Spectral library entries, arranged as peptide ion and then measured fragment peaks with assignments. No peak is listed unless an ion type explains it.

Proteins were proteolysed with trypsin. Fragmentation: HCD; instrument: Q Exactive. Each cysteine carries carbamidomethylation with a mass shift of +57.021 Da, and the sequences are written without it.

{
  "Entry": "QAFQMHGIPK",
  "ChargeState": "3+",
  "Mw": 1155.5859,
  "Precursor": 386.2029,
  "peakList": [[84.045, 36, "Imm-Q-NH3"], [84.081, 38, "Imm-K-NH3"], [86.097, 82, "Imm-L/I"], [101.071, 15, "a(1)"], [104.053, 11, "Imm-M"], [110.072, 29, "Imm-H"], [120.081, 100, "Imm-F"], [129.102, 32, "y(1)-H2O"], [130.086, 11, "y(1)-NH3"], [147.112, 18, "y(1)"], [172.107, 5, "a(2)"], [183.076, 9, "b(2)-NH3"], [226.154, 9, "y(2)-H2O"], [244.165, 36, "y(2)"], [276.134, 5, "internal FQ"], [276.167, 7, "y(5)++"], [308.171, 7, "internal HGI"], [341.688, 10, "y(6)++"], [363.161, 9, "b(6)-H2O++"], [380.199, 17, "precursor-H2O+++"], [391.674, 27, "b(7)-H2O++"], [397.206, 20, "y(7)-NH3++"], [405.717, 5, "y(7)++"], [414.272, 9, "y(4)"], [448.213, 9, "b(8)-H2O++"], [457.220, 6, "b(8)++"], [479.252, 10, "y(8)++"], [551.329, 6, "y(5)"], [682.372, 6, "y(6)"]]
}
Posterior probability: 99%

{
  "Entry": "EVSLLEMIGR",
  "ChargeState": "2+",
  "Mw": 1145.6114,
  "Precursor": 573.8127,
  "peakList": [[84.045, 4, "Imm-E-H2O"], [86.097, 69, "Imm-L/I"], [102.055, 10, "a(1)"], [143.117, 2, "internal IG-CO"], [171.112, 1, "internal IG"], [175.118, 8, "y(1)"], [187.107, 1, "internal VS"], [199.180, 5, "internal LL-CO"], [201.123, 100, "a(2)"], [211.108, 16, "b(2)-H2O"], [215.113, 1, "y(2)-NH3"], [215.138, 1, "internal LE-CO"], [227.174, 2, "internal LL"], [229.118, 24, "b(2)"], [232.140, 23, "y(2)"], [243.133, 7, "internal LE"], [298.139, 26, "b(3)-H2O"], [314.205, 1, "internal SLL"], [316.150, 11, "b(3)"], [328.197, 2, "y(3)-NH3"], [345.223, 13, "y(3)"], [359.699, 1, "y(6)++"], [374.171, 2, "internal LEM"], [401.240, 1, "a(4)"], [411.223, 26, "b(4)-H2O"], [429.230, 4, "b(4)"], [443.250, 4, "internal SLLE"], [476.264, 38, "y(4)"], [524.307, 6, "b(5)-H2O"], [587.300, 6, "y(5)-H2O"], [605.306, 88, "y(5)"], [653.348, 3, "b(6)-H2O"], [718.390, 90, "y(6)"], [831.473, 19, "y(7)"], [900.500, 1, "y(8)-H2O"], [918.505, 88, "y(8)"]]
}
Posterior probability: 99%

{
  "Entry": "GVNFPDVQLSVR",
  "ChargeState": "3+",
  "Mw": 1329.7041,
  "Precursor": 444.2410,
  "peakList": [[101.071, 17, "Imm-Q"], [120.081, 49, "Imm-F"], [129.102, 100, "a(2)"], [157.097, 28, "b(2)"], [175.119, 35, "y(1)"], [271.139, 34, "b(3)"], [274.188, 8, "y(2)"], [292.678, 17, "y(5)-H2O++"], [312.155, 15, "internal PDV"], [361.219, 54, "y(3)"], [390.215, 11, "a(4)"], [418.208, 13, "b(4)"], [457.257, 35, "y(8)++"], [474.303, 75, "y(4)"], [585.335, 21, "y(5)-NH3"], [602.362, 37, "y(5)"], [701.437, 12, "y(6)"], [816.457, 13, "y(7)"], [913.509, 35, "y(8)"]]
}
Posterior probability: 99%

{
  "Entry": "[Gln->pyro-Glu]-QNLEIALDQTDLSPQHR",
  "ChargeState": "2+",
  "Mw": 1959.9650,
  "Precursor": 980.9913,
  "peakList": [[175.119, 35, "y(1)"], [228.134, 10, "internal NL"], [243.133, 18, "internal LE"], [311.171, 17, "a(3)"], [312.180, 11, "y(2)"], [339.166, 41, "b(3)"], [440.211, 9, "a(4)"], [451.181, 10, "b(4)-NH3"], [468.208, 100, "b(4)"], [537.289, 59, "y(4)"], [553.297, 13, "a(5)"], [581.293, 62, "b(5)"], [624.322, 40, "y(5)"], [652.330, 57, "b(6)"], [655.326, 9, "y(11)++"], [690.846, 14, "y(12)++"], [737.411, 24, "y(6)"], [747.393, 15, "y(13)++"], [765.412, 13, "b(7)"], [852.430, 20, "y(7)"], [925.482, 13, "y(16)++"], [953.482, 25, "y(8)"], [971.985, 21, "precursor-H2O++"], [972.477, 34, "precursor-NH3++"], [1064.521, 9, "y(9)-NH3"], [1081.539, 35, "y(9)"], [1196.564, 59, "y(10)"], [1309.649, 45, "y(11)"], [1380.688, 54, "y(12)"], [1493.766, 12, "y(13)"]]
}
Posterior probability: 99%

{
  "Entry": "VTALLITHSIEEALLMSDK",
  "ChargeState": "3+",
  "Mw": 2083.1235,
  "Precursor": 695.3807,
  "peakList": [[145.097, 7, "internal TA-CO"], [147.112, 11, "y(1)"], [157.133, 11, "internal AL-CO"], [173.092, 10, "internal TA"], [173.128, 73, "a(2)"], [183.112, 55, "b(2)-H2O"], [185.128, 14, "internal AL"], [199.180, 10, "internal LL-CO"], [201.123, 56, "b(2)"], [227.175, 11, "internal LL"], [239.113, 11, "internal TH"], [254.149, 72, "b(3)-H2O"], [262.139, 14, "y(2)"], [272.160, 19, "b(3)"], [286.175, 20, "internal TAL"], [298.211, 22, "internal ALL"], [349.171, 41, "y(3)"], [357.249, 17, "a(4)"], [385.244, 18, "b(4)"], [399.259, 18, "internal TALL"], [480.211, 48, "y(4)"], [498.328, 9, "b(5)"], [589.836, 8, "b(11)++"], [593.295, 48, "y(5)"], [654.361, 7, "b(12)++"], [677.836, 8, "y(12)-H2O++"], [686.840, 36, "y(12)++"], [706.379, 31, "y(6)"], [737.361, 36, "y(13)++"], [777.415, 25, "y(7)"], [784.901, 7, "y(14)-H2O++"], [793.906, 43, "y(14)++"], [841.445, 10, "y(15)-H2O++"], [850.447, 65, "y(15)++"], [897.990, 7, "y(16)-H2O++"], [906.458, 25, "y(8)"], [906.990, 39, "y(16)++"], [933.503, 12, "y(17)-H2O++"], [936.549, 11, "b(9)"], [942.508, 100, "y(17)++"], [984.028, 8, "y(18)-H2O++"], [993.032, 49, "y(18)++"], [1031.630, 6, "b(10)-H2O"], [1035.499, 44, "y(9)"], [1049.631, 7, "b(10)"], [1148.583, 18, "y(10)"], [1235.616, 46, "y(11)"], [1372.676, 24, "y(12)"], [1378.753, 7, "b(13)"], [1473.721, 25, "y(13)"]]
}
Posterior probability: 99%